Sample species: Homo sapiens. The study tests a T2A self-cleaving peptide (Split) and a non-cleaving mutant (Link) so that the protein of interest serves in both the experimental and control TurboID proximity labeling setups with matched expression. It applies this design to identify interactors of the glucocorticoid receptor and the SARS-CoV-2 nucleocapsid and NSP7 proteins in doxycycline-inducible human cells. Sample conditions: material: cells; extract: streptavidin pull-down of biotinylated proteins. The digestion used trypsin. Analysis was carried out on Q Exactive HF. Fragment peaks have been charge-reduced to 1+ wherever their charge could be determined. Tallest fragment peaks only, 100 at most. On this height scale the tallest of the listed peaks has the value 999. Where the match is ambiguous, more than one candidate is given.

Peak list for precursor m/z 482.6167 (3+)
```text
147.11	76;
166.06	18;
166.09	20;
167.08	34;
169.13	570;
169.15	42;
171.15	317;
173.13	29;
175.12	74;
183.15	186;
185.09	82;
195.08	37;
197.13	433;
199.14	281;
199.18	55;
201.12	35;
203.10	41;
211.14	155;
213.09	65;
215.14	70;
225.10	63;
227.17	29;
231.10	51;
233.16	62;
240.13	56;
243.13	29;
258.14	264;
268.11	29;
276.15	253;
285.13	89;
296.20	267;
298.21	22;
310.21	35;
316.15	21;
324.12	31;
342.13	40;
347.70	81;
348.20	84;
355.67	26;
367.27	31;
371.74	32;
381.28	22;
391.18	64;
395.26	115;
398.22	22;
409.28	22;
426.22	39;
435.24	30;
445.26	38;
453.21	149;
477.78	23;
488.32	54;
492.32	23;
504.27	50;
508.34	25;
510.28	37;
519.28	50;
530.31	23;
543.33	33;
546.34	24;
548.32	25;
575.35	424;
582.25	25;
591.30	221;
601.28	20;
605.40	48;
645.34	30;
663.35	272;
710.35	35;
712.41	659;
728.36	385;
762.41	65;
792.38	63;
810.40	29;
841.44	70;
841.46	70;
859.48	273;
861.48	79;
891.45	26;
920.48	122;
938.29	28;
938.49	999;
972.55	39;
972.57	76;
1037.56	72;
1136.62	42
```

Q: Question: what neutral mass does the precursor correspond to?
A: Multiplying (m/z − 1.00728) by 3 gives a neutral mass of 1444.828 Da.

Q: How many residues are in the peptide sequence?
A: The peptide is 13 residues long.

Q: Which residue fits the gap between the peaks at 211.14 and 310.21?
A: The step is 99.07; valine (V) has residue mass 99.07 and matches it.

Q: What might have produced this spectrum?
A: LPVVVPLHSLDEK (confidence 0.99)

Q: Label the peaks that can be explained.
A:
y(8)	938.49
y(6)	728.36
int PLHSLD	663.35
int PVV	296.20
y(2)-H2O	258.14
y(2)	276.15
y(5)	591.30
a(2)	183.15
b(2)	211.14
int HSLD	453.21
y(8)-H2O	920.48
int PLH	348.20
y(1)	147.11
y(9)	1037.56
y(7)	841.44
y(3)	391.18
y(4)	504.27
y(9)^2+	519.28
b(6)	605.40
y(10)	1136.62
y(9)-H2O^2+	510.28
y(6)-H2O	710.35
b(3)	310.21
y(6)-H2O^2+	355.67
int PLHSL	548.32
b(5)	508.34
int PVVVP	492.32
b(4)	409.28
a(4)	381.28
int VVV	298.21
int SLD	316.15